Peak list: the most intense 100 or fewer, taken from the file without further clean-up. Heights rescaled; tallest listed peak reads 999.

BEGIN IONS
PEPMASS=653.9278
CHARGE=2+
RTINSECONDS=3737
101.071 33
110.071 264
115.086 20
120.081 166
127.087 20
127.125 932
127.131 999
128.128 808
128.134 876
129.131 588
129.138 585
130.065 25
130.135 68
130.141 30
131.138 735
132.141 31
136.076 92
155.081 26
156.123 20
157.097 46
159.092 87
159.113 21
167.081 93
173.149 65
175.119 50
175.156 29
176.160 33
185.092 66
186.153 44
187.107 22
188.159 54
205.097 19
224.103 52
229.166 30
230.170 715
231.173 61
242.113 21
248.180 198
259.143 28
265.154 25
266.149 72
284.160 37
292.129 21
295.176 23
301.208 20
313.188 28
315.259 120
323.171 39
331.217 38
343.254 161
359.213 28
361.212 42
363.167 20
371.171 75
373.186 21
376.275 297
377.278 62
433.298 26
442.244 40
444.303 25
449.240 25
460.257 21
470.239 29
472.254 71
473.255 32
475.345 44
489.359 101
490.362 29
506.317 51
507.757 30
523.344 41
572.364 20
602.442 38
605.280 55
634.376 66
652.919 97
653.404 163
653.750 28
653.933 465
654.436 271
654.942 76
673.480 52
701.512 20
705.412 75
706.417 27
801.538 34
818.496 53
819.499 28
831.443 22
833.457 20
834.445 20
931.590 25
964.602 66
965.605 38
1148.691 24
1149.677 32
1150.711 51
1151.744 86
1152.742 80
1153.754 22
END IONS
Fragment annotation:
reporter ion: 127.131
reporter ion: 127.125
reporter ion: 128.134
reporter ion: 128.128
reporter ion: 131.138
whole tag: 230.170
reporter ion: 129.131
reporter ion: 129.138
y1: 376.275
b1: 343.254
a1: 315.259
y2: 489.359
imm Y: 136.076
b4: 705.412
reporter ion: 130.135
b3: 634.376
y6: 964.602
y1 isotope: 377.278
whole tag isotope: 231.173
b5: 818.496
y4: 673.480
b2: 506.317
y3: 602.442
y6 isotope: 965.605
y5: 801.538
imm Q: 101.071
reporter ion isotope: 132.141
reporter ion: 130.141
y2 isotope: 490.362
int. QAI: 313.188
b5 isotope: 819.499
b4 isotope: 706.417
int. YQA: 363.167
Top candidate: (+229.16)-IYQAILK(+229.16), 0.85 / (+229.16)-LYQALLK(+229.16), 0.15
I/L variants: identical fragment masses.
Modified residues: a TMT 6/10/11-plex tag on the N-terminus and a TMT 6/10/11-plex tag on K7
Observed mass: 1305.841 Da
Order taken from the database: none

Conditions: The digestion used trypsin. Run on Q Exactive, fragmented with HCD.